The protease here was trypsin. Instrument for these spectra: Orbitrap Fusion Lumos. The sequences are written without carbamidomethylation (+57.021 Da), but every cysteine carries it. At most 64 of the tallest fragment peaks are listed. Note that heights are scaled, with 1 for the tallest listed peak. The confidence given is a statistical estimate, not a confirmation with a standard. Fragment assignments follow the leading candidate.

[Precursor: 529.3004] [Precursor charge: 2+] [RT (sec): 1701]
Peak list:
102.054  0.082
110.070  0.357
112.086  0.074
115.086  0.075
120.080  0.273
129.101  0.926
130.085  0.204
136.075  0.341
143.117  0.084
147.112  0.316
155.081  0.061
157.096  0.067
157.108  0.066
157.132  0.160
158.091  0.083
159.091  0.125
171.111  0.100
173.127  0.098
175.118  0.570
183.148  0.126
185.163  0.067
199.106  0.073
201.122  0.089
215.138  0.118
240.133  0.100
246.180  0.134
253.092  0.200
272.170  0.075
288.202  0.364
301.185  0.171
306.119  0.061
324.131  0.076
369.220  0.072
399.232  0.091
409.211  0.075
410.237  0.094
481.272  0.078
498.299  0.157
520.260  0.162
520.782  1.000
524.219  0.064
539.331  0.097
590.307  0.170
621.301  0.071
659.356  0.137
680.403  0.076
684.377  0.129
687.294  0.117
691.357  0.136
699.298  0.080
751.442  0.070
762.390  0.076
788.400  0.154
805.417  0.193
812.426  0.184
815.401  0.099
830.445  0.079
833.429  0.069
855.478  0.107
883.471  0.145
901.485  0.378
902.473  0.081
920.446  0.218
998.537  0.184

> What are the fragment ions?
175.118 = y1, 659.356 = y5, 788.400 = y6, 901.485 = y7, 399.232 = b3, 498.299 = b4, 684.377 = b5, 812.426 = b6, 883.471 = b7, 157.108 = y1-H2O, 158.091 = y1-NH3, 481.272 = b4-NH3, 855.478 = a7, 520.782 = precursor-NH3^2, 102.054 = immonium E, 112.086 = immonium R-NH3, 159.091 = immonium W

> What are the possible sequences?
#1 RLEVWQAR [0.99]

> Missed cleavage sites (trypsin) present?
n = 1; after R1.